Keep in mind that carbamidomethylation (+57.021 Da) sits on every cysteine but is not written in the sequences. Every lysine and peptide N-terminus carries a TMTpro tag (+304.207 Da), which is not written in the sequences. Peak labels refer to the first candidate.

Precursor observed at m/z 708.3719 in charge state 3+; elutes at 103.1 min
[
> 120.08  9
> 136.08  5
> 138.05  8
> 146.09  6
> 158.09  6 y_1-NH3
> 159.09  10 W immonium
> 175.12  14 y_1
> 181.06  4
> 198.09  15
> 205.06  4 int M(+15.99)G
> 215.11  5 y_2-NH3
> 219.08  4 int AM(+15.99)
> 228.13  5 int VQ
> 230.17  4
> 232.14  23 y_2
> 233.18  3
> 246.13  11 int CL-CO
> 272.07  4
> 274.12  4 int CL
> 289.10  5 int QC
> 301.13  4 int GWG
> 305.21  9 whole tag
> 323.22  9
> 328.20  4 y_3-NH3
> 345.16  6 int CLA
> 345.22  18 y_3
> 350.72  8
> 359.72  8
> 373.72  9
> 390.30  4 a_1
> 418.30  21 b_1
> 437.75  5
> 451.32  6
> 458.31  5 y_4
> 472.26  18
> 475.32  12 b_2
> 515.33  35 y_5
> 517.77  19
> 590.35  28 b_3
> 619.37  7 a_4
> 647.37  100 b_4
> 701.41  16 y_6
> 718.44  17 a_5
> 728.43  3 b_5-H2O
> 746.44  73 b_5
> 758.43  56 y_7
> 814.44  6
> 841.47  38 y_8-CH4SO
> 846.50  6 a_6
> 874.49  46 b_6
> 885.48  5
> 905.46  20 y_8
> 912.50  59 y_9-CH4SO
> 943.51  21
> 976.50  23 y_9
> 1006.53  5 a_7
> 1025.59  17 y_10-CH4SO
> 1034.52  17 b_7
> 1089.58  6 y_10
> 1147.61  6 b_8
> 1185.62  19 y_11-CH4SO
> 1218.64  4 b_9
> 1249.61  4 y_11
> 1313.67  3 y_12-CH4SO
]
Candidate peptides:
1) LGN(+0.98)GVQCLAM(+15.99)GWGLLGR (confidence 99%)
Mass error: -2.3 ppm; Explained intensity: 82%; Organism: Homo sapiens; Observed mass: 2122.094 Da; Residues the ladder does not order: none

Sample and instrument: Sample species: Homo sapiens. Digest: trypsin. How were the spectra acquired? On Orbitrap Exploris 480, using HCD.